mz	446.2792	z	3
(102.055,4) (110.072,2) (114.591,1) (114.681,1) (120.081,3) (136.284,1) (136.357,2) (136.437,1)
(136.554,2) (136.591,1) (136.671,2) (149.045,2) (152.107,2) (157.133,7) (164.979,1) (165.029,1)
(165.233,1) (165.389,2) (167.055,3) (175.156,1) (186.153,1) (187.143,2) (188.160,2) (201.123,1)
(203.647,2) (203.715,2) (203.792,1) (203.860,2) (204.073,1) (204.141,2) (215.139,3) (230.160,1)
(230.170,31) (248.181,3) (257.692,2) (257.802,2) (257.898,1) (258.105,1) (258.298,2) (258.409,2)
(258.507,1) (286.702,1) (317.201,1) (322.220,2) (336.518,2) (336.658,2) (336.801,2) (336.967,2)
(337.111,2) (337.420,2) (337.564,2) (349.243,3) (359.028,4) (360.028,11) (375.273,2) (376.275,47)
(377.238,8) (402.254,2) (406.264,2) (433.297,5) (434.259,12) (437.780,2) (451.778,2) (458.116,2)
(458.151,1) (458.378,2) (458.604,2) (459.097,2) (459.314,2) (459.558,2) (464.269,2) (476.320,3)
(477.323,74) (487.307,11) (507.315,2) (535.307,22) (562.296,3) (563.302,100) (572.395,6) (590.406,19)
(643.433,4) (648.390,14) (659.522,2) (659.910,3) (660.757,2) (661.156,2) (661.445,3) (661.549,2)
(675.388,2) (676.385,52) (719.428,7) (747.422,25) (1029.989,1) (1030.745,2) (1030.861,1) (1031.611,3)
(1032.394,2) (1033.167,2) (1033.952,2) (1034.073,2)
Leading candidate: [+229.1629]-FGELALTK[+229.1629] (prob. 99%)
Precursor mass error: -0.8 ppm
Bond coverage: 7 of 7
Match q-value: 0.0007
Protein: Trifunctional enzyme subunit alpha, mitochondrial (Hadha, Q8BMS1)
Position in protein: 327-334
Taxon: Mus musculus
Peak labels:
y1 +K[+229.1629]	376.275
y2 +T	477.323
y3 +L	590.406
y4 +A	661.445
b1 +[+229.1629]-F	377.238
b2 +G	434.259
b3 +E	563.302
b4 +L	676.385
b5 +A	747.422
y2-H2O	459.314
y2-H2O 2+	230.160
y3-H2O	572.395
y3-H2O 2+	286.702
y4-H2O	643.433
y4-H2O 2+	322.220
a1	349.243
a2	406.264
a3	535.307
a4	648.390
a5	719.428
int LT-CO	187.143
int LT	215.139
imm(E)	102.055
imm(F)	120.081
cleaved tag	230.170

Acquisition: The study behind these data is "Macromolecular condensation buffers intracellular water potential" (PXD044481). Organism of origin: Mus musculus. Sample details: material: primary lung fibroblasts; tmt channels: control, hypoosmotic, hyperosmotic, low temperature, high temperature (duplicates) mixed in one run. Digest: trypsin. Instrument: Q Exactive; fragmentation: HCD.